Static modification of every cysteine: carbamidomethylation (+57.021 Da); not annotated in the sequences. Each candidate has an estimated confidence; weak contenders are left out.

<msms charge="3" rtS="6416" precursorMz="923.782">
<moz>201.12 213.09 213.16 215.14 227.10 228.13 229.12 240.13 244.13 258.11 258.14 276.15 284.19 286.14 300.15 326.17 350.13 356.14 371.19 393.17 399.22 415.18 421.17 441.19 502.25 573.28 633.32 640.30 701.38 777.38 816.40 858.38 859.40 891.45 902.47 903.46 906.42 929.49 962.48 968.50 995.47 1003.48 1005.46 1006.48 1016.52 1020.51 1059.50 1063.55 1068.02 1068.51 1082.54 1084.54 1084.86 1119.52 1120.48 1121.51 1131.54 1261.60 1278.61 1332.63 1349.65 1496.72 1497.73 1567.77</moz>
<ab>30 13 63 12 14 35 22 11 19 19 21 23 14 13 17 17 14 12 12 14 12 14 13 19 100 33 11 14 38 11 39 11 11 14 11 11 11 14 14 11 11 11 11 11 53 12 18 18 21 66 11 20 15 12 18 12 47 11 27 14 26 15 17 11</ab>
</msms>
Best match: VLADAYPDLN[+0.9840]QAFAFDSIDKAPEEK via the M+1 peak, favoured, 75%; VLADAYPDLNQ[+0.9840]AFAFDSIDKAPEEK via the M+1 peak, outside chance, 15%
Neutral mass: 2768.324 Da (M+1 peak)
Ions assigned, taking the likeliest candidate: 201.12 internal SI; 213.09 internal PD; 213.16 b2; 227.10 internal PE; 229.12 internal DL; 244.13 internal DK; 258.11 internal ADA; 258.14 y2-H2O; 276.15 y2; 284.19 b3; 300.15 internal LAD; 326.17 internal PDL; 350.13 internal DAY; 356.14 internal PEE; 371.19 internal LADA; 399.22 b4; 421.17 internal ADAY; 441.19 internal PDLN[+0.9840]; 502.25 y4; 573.28 y5; 633.32 b6; 701.38 y6; 816.40 y7; 929.49 y8; 1016.52 y9; 1059.50 y19-H2O++; 1068.51 y19++; 1131.54 y10; 1278.61 y11; 1332.63 y12-NH3; 1349.65 y12; 1496.72 y13; 1497.73 y13 iso1; 1567.77 y14

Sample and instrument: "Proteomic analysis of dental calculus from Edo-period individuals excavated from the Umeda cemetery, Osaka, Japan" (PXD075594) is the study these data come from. Recorded for this sample: organism: Homo sapiens; material: dental calculus (archaeological). The proteins had been digested by trypsin. The fragmentation method was HCD, and the measurements were made on Q Exactive Plus.